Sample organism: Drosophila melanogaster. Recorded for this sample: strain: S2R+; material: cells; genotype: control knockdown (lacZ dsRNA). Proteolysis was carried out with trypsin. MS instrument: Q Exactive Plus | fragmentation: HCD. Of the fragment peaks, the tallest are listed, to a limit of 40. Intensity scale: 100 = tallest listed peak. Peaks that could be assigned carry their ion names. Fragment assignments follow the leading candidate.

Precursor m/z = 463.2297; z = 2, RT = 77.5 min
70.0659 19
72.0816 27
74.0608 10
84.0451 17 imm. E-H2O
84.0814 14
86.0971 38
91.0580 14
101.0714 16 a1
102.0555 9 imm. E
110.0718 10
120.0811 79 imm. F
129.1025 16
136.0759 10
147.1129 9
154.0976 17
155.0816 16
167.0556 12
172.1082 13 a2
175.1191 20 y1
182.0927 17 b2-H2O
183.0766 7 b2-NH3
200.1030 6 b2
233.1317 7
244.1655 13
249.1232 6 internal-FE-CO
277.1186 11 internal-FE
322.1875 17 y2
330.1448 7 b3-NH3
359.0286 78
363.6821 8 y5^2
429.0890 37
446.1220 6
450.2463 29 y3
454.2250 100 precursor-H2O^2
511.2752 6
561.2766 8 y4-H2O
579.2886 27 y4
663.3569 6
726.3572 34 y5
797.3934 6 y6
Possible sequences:
  QAFEQFR (99%)
Modified residues: none | Monoisotopic mass: 924.4454 Da | Precursor mass error: -0.6 ppm | Matched intensity: 54% | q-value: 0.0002 | Neutral mass: 924.445 Da | Order not fixed by the main ion series: none